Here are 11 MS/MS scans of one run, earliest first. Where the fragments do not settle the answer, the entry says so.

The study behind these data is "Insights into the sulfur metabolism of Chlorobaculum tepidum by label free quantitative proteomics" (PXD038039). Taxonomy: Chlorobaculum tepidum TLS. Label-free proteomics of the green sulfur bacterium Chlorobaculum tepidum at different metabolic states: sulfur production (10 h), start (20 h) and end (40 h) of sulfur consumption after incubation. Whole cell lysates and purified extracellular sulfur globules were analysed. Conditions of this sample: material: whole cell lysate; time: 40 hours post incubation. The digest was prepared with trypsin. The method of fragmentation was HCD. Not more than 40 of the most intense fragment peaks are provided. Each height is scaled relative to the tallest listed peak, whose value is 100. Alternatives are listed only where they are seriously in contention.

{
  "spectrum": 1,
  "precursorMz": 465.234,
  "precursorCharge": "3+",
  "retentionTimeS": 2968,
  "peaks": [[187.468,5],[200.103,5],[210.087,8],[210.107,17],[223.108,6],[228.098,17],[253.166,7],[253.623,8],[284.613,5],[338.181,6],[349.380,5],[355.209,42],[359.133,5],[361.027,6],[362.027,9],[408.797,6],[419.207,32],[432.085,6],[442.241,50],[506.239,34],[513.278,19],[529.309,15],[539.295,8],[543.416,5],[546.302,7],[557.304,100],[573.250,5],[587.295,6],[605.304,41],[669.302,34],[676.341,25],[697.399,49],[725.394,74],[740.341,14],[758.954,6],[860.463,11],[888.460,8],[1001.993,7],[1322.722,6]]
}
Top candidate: IRETGPAYSPM[Oxidation]R, 90%
Monoisotopic mass: 1392.6820 Da | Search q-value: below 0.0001 | Organism: Chlorobaculum tepidum
Annotated peaks:
- b5, 557.304
- b7, 725.394
- y4-CH4SO, 442.241
- a7, 697.399
- y3-CH4SO, 355.209
- y5-CH4SO, 605.304
- y4, 506.239
- y5, 669.302
- y3, 419.207
- y6-CH4SO, 676.341
- y3++, 210.107
- a5, 529.309
- y6, 740.341
- a8, 860.463
- b5-H2O, 539.295
- b8, 888.460
- y4++, 253.623
- b2-NH3, 253.166

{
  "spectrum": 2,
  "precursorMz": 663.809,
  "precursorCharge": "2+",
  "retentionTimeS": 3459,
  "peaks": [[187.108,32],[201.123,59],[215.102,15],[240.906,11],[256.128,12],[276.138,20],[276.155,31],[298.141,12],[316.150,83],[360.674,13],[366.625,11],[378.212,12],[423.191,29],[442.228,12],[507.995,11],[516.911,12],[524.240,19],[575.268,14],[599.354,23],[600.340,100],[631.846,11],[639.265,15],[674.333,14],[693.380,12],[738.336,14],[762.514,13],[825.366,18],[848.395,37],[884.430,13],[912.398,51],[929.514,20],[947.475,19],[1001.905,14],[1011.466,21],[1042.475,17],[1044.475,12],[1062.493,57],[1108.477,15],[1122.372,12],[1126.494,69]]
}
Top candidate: TVDVSSVDTM[Oxidation]KE, 99%
Monoisotopic mass: 1325.6021 Da | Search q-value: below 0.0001 | Organism: Chlorobaculum tepidum
Annotated peaks:
- b3, 316.150
- y10, 1126.494
- b2, 201.123
- y10-CH4SO, 1062.493
- y8, 912.398
- y8-CH4SO, 848.395
- int VS, 187.108
- y2, 276.155
- y3, 423.191
- y9, 1011.466
- int M[Oxidation]K, 276.138
- y4, 524.240
- y7, 825.366
- int VD, 215.102
- y10-H2O, 1108.477
- y5, 639.265
- y6, 738.336
- y5-CH4SO, 575.268
- y6-CH4SO, 674.333
- b3-H2O, 298.141

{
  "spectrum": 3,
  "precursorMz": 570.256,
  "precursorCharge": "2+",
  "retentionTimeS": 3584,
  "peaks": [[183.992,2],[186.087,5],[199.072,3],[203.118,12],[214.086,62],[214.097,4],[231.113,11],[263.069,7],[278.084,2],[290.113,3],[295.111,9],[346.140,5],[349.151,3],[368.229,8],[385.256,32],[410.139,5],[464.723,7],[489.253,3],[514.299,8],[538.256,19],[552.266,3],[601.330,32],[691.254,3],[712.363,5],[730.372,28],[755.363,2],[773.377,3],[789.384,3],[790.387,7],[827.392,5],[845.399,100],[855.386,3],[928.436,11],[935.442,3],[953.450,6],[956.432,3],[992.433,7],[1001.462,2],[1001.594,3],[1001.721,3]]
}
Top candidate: FM[Oxidation]DESEPLR, 99%
Monoisotopic mass: 1138.4965 Da | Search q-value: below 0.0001 | Organism: Chlorobaculum tepidum
Annotated peaks:
- y7, 845.399
- y3, 385.256
- y5, 601.330
- y6, 730.372
- precursor-CH4SO++, 538.256
- y8-CH4SO, 928.436
- b2-CH4SO, 231.113
- b2, 295.111
- y3-NH3, 368.229
- y4, 514.299
- int M[Oxidation]D, 263.069
- y8, 992.433
- y6-H2O, 712.363
- b3-CH4SO, 346.140
- b3, 410.139
- y7-H2O, 827.392
- b6-CH4SO, 691.254

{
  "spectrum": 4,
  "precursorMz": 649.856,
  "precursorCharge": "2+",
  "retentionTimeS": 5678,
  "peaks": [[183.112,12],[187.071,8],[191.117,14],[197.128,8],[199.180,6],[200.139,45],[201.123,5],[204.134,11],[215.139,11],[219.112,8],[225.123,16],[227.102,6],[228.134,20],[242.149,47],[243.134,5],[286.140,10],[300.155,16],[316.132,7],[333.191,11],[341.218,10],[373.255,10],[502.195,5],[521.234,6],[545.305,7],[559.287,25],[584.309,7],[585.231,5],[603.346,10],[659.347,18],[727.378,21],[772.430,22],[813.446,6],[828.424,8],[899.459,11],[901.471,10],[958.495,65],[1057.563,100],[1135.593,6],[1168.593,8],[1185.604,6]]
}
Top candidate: IQVGEINGDVVR, 99%
Monoisotopic mass: 1297.6990 Da | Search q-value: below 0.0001 | Organism: Chlorobaculum tepidum
Annotated peaks:
- y10, 1057.563
- y9, 958.495
- b2, 242.149
- int QV-CO, 200.139
- y7, 772.430
- int QV, 228.134
- y6, 659.347
- int GEI, 300.155
- b2-NH3, 225.123
- int EI-CO, 215.139
- y8, 901.471
- y3, 373.255
- b3, 341.218
- int VGE, 286.140
- int GE, 187.071
- y11-NH3, 1168.593
- y11-H2O++, 584.309
- y5, 545.305
- int EI, 243.134

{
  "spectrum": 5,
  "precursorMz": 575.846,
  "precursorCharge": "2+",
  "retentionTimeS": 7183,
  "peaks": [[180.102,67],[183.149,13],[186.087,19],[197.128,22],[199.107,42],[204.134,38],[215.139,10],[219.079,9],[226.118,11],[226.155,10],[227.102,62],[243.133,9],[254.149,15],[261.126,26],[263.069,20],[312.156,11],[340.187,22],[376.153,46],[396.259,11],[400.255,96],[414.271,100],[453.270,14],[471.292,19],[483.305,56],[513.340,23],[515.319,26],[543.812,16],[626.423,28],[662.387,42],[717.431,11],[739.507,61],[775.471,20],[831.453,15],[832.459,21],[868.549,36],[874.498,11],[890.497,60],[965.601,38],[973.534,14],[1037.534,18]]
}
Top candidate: ANPELLLPGVK, 99%
Monoisotopic mass: 1149.6758 Da | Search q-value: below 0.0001 | Organism: Chlorobaculum tepidum
Annotated peaks:
- y4, 400.255
- y7, 739.507
- y9++, 483.305
- y9, 965.601
- y8, 868.549
- y6, 626.423
- y5, 513.340
- int PEL, 340.187
- b2, 186.087
- b8-NH3, 831.453
- int PGV, 254.149
- int PELL, 453.270
Likely also present: IM[Oxidation]DIFTPIGK, 2+, precursor 575.81. Ions: y2 204.134, b2 261.126, b3 376.153, y4 414.271, y5 515.319, y6 662.387, y7 775.471, y8 890.497, y9 1037.534

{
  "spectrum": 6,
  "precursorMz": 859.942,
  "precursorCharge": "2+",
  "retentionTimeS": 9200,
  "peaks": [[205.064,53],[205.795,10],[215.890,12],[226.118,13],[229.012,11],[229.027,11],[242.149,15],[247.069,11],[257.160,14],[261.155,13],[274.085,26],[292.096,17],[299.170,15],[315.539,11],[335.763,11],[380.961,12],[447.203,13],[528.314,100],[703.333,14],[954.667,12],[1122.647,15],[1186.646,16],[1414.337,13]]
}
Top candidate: M[Oxidation]GSIQGLIEM[Oxidation]VPGLNK, 90%
Monoisotopic mass: 1717.8743 Da | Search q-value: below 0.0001 | Organism: Chlorobaculum tepidum
Annotated peaks:
- y5, 528.314
- b2, 205.064
- b3-H2O, 274.085
- b3, 292.096
- y11, 1186.646
- y11-CH4SO, 1122.647
- int IQG, 299.170
- int IQ, 242.149
- y2, 261.155

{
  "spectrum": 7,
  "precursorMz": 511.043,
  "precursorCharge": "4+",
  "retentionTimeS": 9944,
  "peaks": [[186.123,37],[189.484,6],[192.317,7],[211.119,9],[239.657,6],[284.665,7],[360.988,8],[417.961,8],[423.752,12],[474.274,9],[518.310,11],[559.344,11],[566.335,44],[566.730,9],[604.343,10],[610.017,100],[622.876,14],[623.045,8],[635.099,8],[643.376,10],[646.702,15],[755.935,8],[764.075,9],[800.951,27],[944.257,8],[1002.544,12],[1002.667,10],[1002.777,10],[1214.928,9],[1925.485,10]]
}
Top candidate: NVARPMQILATATRPFVR, 90%
Monoisotopic mass: 2040.1415 Da | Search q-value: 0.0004 | Organism: Chlorobaculum tepidum
Annotated peaks:
- y16+++, 610.017
- y10++, 566.335
- a2, 186.123
- y14++, 800.951
- y11++, 622.876
- y7++, 423.752
- y4, 518.310
- y8++, 474.274

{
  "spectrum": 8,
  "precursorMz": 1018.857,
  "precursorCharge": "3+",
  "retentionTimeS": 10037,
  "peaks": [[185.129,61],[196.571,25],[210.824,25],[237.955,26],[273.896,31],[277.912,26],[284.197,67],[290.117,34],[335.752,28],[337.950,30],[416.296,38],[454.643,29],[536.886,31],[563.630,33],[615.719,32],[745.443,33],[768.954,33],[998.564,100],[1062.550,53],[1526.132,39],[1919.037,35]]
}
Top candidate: LAVLEPAGAGNYYEAFNIVPSSM[Oxidation]LDKLR, 60%
Annotated peaks:
- y9-CH4SO, 998.564
- b3, 284.197
- b2, 185.129
- y9, 1062.550
- y3, 416.296

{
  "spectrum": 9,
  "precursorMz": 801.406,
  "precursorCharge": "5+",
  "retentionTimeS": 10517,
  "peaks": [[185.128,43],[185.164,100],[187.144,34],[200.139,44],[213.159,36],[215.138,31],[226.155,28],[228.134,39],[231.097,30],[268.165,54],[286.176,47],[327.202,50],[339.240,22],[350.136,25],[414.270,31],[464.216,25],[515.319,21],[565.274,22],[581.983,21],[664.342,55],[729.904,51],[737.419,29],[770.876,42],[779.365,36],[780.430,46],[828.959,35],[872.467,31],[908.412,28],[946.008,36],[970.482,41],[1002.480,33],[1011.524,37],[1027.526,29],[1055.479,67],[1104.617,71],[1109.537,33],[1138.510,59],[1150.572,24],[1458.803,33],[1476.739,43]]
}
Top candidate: VINLEDGKWSLTEFADYMFSPTPKEPNLHQTPVAK, 90%
Monoisotopic mass: 4001.9873 Da | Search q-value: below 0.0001 | Organism: Chlorobaculum tepidum
Annotated peaks:
- a2, 185.164
- y10, 1104.617
- int PVA, 268.165
- y13++, 729.904
- b3, 327.202
- y7, 780.430
- y2-H2O, 200.139
- y18++, 1011.524
- b2, 213.159
- y17++, 946.008
- y15++, 828.959
- y13, 1458.803
- y4, 414.270
- y16++, 872.467
- int ADY, 350.136
- y20++, 1150.572
- y16+++, 581.983
- y5, 515.319

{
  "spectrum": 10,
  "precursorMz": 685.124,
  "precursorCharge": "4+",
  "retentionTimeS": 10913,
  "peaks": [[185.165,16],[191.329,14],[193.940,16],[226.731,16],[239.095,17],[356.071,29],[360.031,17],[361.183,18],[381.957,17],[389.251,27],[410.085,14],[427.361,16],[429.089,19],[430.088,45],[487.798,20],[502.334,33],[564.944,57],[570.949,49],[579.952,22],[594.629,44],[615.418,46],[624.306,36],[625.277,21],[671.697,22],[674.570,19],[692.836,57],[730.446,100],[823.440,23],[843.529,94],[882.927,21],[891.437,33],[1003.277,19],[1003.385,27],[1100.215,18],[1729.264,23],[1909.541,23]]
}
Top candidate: RPVINAGDGTHEHPTQALLDLLTLR, 90%
Monoisotopic mass: 2736.4671 Da | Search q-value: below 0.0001 | Organism: Chlorobaculum tepidum
Annotated peaks:
- y6, 730.446
- y7, 843.529
- b13++, 692.836
- b16+++, 570.949
- y5, 615.418
- b17+++, 594.629
- b12++, 624.306
- y4, 502.334
- b17++, 891.437
- y3, 389.251
- b8, 823.440
- b17-NH3++, 882.927

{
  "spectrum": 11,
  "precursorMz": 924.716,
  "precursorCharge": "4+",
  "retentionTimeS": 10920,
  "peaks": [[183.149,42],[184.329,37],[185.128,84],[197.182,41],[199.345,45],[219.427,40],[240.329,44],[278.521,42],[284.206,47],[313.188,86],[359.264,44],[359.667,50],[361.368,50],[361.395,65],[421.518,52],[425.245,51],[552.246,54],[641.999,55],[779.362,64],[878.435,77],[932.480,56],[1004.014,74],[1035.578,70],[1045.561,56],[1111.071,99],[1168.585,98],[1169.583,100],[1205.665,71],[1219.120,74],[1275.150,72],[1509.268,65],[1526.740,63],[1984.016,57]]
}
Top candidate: ALQYGM[Oxidation]PLEELVDSFTFTRFEPAGAVQGHEVIK, 60%
Annotated peaks:
- y20++, 1111.071
- y21++, 1168.585
- b3, 313.188
- b2, 185.128
- y12, 1205.665
- y3, 359.264